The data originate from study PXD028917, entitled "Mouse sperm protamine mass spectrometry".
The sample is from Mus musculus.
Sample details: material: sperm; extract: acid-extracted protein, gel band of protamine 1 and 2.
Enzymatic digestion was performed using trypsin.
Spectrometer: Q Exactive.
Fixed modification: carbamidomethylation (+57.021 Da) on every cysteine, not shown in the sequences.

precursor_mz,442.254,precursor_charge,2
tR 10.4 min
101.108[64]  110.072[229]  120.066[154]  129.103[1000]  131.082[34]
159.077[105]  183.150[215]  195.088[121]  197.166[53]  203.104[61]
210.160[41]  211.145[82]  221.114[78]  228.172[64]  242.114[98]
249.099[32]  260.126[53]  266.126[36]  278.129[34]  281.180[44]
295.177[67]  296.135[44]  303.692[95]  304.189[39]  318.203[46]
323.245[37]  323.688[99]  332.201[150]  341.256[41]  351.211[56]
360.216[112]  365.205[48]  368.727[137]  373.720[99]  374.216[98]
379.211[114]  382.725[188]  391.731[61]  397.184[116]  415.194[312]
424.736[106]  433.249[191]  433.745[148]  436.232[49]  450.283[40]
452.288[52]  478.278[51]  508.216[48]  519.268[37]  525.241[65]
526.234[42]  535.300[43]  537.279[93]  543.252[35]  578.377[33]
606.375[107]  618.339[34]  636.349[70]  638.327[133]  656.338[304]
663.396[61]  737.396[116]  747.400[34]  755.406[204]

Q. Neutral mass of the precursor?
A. The neutral mass is 882.493 Da, from (m/z − 1.00728) × 2.

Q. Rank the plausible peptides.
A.
1. KVLQHGTT	99%

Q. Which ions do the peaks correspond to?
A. 415.194 = y4, 656.338 = y6, 110.072 = Imm-H, 755.406 = y7, 433.249 = p-H2O++, 382.725 = b7++, 120.066 = y1, 332.201 = b6++, 433.745 = p-NH3++, 638.327 = y6-H2O, 195.088 = int(HG), 737.396 = y7-H2O, 397.184 = y4-H2O, 379.211 = int(LQH), 606.375 = b5, 159.077 = int(GT), 373.720 = b7-H2O++, 323.688 = b6-NH3++, 374.216 = b7-NH3++, 303.692 = b5++, 211.145 = b2-NH3, 221.114 = y2, 295.177 = b5-NH3++, 525.241 = y5-H2O, 228.172 = b2, 101.108 = a1, 203.104 = y2-H2O, 663.396 = b6, 260.126 = y3-H2O, 452.288 = b4-NH3, 478.278 = int(VLQH), 436.232 = int(LQHG), 296.135 = int(HGT), 210.160 = b2-H2O, 341.256 = b3, 323.245 = b3-H2O, 266.126 = int(QH), 543.252 = y5, 131.082 = int(GT-CO), 578.377 = a5